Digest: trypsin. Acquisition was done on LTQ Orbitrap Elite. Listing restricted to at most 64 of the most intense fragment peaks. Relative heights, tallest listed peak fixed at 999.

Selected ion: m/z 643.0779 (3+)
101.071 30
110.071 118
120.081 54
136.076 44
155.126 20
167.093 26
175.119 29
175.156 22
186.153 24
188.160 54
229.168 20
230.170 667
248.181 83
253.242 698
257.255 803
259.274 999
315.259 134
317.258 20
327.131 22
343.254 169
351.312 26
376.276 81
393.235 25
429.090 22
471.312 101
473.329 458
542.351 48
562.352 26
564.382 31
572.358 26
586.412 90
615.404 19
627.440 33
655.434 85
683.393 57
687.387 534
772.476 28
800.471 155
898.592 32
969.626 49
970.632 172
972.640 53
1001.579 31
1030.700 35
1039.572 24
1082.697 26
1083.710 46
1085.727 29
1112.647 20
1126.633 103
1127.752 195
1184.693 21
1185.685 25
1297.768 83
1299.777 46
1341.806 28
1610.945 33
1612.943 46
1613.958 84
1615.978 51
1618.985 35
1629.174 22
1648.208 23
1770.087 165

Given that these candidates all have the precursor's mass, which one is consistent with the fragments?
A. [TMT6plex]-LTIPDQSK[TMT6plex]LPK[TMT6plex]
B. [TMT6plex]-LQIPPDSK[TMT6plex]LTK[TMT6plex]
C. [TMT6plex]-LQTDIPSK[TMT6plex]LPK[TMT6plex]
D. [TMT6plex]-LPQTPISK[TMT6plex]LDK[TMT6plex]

C, i.e. [TMT6plex]-LQTDIPSK[TMT6plex]LPK[TMT6plex].

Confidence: 0.99
Fragment ions:
101.071,imm Q
230.170,cleaved tag
315.259,a1
343.254,b1
376.276,y1
471.312,b2
473.329,y2
542.351,internal PSK[TMT6plex]
564.382,y6(2+)
572.358,b3
586.412,y3
655.434,internal IPSK[TMT6plex]
687.387,b4
772.476,a5
800.471,b5
1030.700,y5
1127.752,y6
1341.806,b8